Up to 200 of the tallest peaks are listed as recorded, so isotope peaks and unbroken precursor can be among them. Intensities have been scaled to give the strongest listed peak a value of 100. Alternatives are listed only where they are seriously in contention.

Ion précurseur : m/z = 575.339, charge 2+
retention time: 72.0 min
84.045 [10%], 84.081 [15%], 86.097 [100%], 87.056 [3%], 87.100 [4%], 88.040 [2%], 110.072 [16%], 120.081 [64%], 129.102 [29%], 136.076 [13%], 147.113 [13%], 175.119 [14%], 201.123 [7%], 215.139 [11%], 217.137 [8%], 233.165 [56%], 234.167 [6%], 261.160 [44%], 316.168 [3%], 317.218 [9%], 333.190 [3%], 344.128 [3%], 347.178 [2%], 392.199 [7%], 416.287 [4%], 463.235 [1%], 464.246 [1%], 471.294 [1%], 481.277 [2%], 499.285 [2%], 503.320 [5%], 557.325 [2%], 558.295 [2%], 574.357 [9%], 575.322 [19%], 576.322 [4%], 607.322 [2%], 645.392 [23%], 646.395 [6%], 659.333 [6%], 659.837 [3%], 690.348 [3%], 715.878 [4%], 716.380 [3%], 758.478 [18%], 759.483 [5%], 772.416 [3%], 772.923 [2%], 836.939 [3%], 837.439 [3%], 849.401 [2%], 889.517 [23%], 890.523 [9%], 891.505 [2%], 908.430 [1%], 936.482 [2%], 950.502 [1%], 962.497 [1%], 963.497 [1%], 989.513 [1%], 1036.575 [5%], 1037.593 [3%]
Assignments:
147.113: y1 +K
317.218: y3 +GI
416.287: y4 +V
503.320: y5 +S
645.392: y7 +AA
758.478: y8 +L
889.517: y9 +M
1036.575: y10 +F
261.160: b2 +IF
392.199: b3 +M
129.102: y1-H2O
557.325: y6-NH3
233.165: a2
316.168: int. MLA
463.235: int. FMLA
84.081: Imm-K-NH3
86.097: Imm-L/I
120.081: Imm-F
87.100: Imm-L/I iso1
234.167: a2 iso1
646.395: y7 iso1
759.483: y8 iso1
890.523: y9 iso1
Match: IFMLAASVGIK
Est. probability: 99%
Other candidates: none in contention
Modified residues: none
Molecular formula: C54H92N12O13S
Intensity explained: 71%
Bonds covered: 8 of 10
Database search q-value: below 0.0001
Taxon: Mus musculus
Precursor neutral mass: 1148.663 Da
Residues whose order the peaks leave open: G9-I10

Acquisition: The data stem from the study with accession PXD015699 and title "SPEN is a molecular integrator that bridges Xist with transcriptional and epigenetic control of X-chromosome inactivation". The sample analysed here came from Mus musculus. Sample details: material: nuclear extract; extract: GFP-trap immunoprecipitate. Digest: trypsin. Acquired on Q Exactive HF-X with HCD.